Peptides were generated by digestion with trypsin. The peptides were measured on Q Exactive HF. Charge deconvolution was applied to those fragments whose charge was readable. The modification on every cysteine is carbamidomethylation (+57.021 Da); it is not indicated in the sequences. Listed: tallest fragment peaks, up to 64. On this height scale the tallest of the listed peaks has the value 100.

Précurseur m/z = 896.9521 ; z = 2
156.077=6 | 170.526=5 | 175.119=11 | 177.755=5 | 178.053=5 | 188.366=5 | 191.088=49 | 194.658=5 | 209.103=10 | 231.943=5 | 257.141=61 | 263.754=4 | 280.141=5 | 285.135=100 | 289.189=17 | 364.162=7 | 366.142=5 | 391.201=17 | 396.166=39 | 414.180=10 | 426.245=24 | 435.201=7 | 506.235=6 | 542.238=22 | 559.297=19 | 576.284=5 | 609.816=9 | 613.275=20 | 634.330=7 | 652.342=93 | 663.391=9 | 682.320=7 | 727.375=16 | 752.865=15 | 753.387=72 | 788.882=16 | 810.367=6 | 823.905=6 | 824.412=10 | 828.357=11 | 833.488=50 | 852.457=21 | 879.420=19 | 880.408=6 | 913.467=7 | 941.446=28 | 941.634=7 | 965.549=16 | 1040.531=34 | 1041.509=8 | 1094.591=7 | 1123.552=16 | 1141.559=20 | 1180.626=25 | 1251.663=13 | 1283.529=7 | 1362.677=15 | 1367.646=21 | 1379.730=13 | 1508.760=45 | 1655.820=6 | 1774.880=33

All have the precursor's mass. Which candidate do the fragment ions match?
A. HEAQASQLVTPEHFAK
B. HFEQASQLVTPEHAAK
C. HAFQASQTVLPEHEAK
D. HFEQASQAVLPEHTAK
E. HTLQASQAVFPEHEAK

B (HFEQASQLVTPEHAAK).

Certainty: almost certain, 99%
Identified fragments: {"285.135": "b2", "652.342": "y6", "753.387": "y7", "257.141": "a2", "1508.760": "y14", "396.166": "b3-H2O", "1040.531": "b9", "941.446": "b8", "1180.626": "y11", "426.245": "y4", "542.238": "b4", "1367.646": "b12", "852.457": "y8", "613.275": "b5", "1141.559": "b10", "289.189": "y3", "965.549": "y9", "1123.552": "b10-H2O", "1362.677": "y13-NH3", "752.865": "b13^2+", "1251.663": "y12", "1379.730": "y13", "828.357": "b7", "824.412": "b15^2+ 13C", "414.180": "b3", "209.103": "internal-HA", "634.330": "y6-H2O", "435.201": "internal-PEHA", "364.162": "internal-PEH", "1655.820": "y15", "810.367": "b7-H2O", "823.905": "b15^2+", "506.235": "internal-PEHAA", "280.141": "internal-HAA"}